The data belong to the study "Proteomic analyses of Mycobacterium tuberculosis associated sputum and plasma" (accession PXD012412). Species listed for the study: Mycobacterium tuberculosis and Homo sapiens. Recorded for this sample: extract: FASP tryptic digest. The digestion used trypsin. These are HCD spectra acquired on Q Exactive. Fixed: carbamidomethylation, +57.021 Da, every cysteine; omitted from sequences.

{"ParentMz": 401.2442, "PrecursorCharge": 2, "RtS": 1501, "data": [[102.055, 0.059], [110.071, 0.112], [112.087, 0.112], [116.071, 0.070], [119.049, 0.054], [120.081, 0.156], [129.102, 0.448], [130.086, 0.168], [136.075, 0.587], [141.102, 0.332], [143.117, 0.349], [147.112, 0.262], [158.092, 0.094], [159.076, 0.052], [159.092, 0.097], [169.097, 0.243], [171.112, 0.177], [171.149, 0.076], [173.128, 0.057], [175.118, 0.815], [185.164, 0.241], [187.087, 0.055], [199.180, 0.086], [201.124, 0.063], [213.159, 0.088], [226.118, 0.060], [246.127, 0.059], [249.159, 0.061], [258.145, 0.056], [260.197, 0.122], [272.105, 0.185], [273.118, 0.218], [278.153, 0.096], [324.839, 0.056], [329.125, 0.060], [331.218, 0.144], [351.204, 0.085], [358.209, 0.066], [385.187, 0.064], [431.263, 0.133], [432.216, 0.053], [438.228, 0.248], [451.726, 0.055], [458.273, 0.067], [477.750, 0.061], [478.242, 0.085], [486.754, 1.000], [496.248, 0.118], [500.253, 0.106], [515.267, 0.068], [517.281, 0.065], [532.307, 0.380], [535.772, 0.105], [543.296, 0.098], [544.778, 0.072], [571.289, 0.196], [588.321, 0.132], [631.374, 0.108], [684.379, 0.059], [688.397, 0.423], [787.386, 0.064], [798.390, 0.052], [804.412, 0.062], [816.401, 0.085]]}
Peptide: LGVTGNIK
Estimated probability: 99%
Modifications: none | Elemental formula: C35H64N10O11 | Monoisotopic mass: 800.4756 Da | Matched intensity: 28% | Backbone bonds with an ion: 6 of 7 | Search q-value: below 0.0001 | Neutral mass: 800.474 Da | Order not shown by the fragments: G5-N6
Explained peaks:
m/z 129.10: y1-H2O
m/z 130.09: y1-NH3
m/z 143.12: a2
m/z 147.11: y1
m/z 171.11: b2
m/z 258.15: y5-NH3(2+)
m/z 260.20: y2
m/z 273.12: int(TGN)
m/z 431.26: y4
m/z 532.31: y5
m/z 631.37: y6
m/z 688.40: y7